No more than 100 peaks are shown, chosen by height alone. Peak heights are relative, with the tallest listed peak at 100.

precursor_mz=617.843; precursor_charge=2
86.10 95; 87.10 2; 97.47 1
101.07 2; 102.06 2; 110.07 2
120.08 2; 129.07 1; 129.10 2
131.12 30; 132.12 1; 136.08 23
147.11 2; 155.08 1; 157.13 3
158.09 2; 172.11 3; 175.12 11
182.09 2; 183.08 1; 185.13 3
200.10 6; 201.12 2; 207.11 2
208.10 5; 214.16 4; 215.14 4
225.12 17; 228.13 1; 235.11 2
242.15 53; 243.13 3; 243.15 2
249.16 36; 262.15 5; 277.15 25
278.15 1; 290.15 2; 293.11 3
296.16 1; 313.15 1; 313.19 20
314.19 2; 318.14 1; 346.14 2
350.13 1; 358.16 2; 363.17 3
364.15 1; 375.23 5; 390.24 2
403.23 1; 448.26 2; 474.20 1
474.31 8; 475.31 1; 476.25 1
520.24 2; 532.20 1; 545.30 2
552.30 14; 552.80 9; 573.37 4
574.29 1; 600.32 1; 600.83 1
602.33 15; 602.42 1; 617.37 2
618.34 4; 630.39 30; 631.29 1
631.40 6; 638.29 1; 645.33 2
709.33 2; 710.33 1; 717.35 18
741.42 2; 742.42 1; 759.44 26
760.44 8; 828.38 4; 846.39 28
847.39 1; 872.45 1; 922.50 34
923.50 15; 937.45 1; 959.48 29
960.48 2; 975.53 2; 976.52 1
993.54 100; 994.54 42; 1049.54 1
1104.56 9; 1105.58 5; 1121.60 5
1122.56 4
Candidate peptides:
#1 IQAYEGVVISR, confident
Modified residues: none
Theoretical neutral mass: 1233.6717 Da
Source protein: Large ribosomal subunit protein bL19 (rplS, A0A3G8M4M1)
Residues: 44-54
Order taken from the database: none
Explained peaks:
- 86.10: imm(L/I)
- 87.10: imm(L/I) 13C
- 101.07: imm(Q)
- 102.06: imm(E)
- 136.08: imm(Y)
- 158.09: y1-NH3
- 172.11: internal QA-CO
- 175.12: y1
- 200.10: internal QA
- 201.12: internal IS
- 207.11: internal AY-CO
- 214.16: a2
- 225.12: b2-NH3
- 235.11: internal AY
- 242.15: b2
- 243.15: b2 13C
- 262.15: y2
- 293.11: internal YE
- 296.16: b3-NH3
- 313.19: b3
- 314.19: b3 13C
- 346.14: internal AYE-H2O
- 350.13: internal YEG
- 363.17: internal QAY
- 364.15: internal AYE
- 375.23: y3
- 448.26: a4
- 476.25: b4
- 552.30: y10-H2O^2
- 552.80: y10-H2O^2 13C
- 573.37: y5
- 630.39: y6
- 631.40: y6 13C
- 741.42: y7-H2O
- 759.44: y7
- 760.44: y7 13C
- 922.50: y8
- 923.50: y8 13C
- 975.53: y9-H2O
- 976.52: y9-NH3
- 993.54: y9
- 994.54: y9 13C
- 1104.56: y10-NH3
- 1121.60: y10

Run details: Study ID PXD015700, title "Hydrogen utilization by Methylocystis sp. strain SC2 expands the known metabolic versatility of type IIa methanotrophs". The specimen is from Methylocystis hydrogenophila. Experimental condition: strain: SC2; material: cells. Protease for the digest: trypsin. The mass spectrometer used for acquisition was Q Exactive.